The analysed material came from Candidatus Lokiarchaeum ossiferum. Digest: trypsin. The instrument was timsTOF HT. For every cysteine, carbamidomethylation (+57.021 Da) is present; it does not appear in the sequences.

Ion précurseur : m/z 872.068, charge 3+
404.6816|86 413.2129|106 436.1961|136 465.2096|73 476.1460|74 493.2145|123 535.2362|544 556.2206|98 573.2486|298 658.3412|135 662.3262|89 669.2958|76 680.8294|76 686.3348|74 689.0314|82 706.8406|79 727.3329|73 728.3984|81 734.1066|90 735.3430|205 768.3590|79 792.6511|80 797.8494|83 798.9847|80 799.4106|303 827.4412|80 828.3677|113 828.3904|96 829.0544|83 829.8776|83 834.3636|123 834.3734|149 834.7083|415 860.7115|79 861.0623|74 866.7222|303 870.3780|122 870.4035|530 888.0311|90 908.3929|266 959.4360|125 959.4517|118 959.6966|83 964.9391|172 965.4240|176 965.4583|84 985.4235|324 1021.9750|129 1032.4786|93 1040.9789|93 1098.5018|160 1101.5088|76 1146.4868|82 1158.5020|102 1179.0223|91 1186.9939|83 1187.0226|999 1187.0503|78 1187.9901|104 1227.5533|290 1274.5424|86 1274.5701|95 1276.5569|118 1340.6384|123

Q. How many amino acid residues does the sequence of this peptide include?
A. Its length is 22 residues.

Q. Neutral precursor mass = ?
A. First m/z − 1.00728, then × 3: 2613.182 Da.

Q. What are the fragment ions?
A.
535.2362  y4
870.4035  y7
985.4235  y8
493.2145  y8++
1098.5018  y9
1227.5533  y10
1340.6384  y11
735.3430  y12++
828.3677  y14++
908.3929  y15++
964.9391  y16++
1101.5088  y18++
1158.5020  y19++
1187.0226  y20++
834.3734  y21+++
413.2129  b4
573.2486  b5
686.3348  b6
799.4106  b7
959.4360  b8
1274.5424  b11
556.2206  b5-NH3
669.2958  b6-NH3
476.1460  internal-CGEE
834.7083  y21+++ isotope

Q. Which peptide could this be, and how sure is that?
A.
  IQGNCIICGEEIELDPTHPMCK	high, 99%